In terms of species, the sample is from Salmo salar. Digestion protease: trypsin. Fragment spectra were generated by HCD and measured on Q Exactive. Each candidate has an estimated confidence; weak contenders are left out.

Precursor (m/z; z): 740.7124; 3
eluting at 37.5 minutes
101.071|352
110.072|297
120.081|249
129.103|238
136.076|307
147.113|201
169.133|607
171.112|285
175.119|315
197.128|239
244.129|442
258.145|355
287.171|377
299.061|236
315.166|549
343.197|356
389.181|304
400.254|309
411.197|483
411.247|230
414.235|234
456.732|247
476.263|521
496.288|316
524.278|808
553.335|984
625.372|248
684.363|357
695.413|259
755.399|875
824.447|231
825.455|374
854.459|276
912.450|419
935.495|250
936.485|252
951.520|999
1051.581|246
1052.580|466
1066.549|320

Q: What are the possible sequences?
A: ATTHIPYQLEDPVAC[Carbamidomethyl]LHVR
Match confidence: near certain

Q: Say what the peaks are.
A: 175.119 -> y1; 411.247 -> y3; 684.363 -> y5; 755.399 -> y6; 854.459 -> y7; 951.520 -> y8; 476.263 -> y8 2+; 1066.549 -> y9; 411.197 -> b4; 524.278 -> b5; 912.450 -> b8; 456.732 -> b8 2+; 496.288 -> a5; 169.133 -> internal PV-CO; 171.112 -> internal VA; 197.128 -> internal PV; 389.181 -> internal PYQ; 101.071 -> imm Q; 110.072 -> imm H; 136.076 -> imm Y

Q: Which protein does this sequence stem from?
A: Alpha-2-macroglobulin (LOC106580921, A0A1S3NRT6), residues 642 to 660.

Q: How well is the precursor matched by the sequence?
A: The theoretical m/z is 740.7125, which gives an error of -0.2 ppm.

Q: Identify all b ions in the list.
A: b4, b5 and b8.

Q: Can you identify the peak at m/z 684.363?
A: That's y5 at m/z 684.363, in other words the last 5 residues (CLHVR), charge 1+.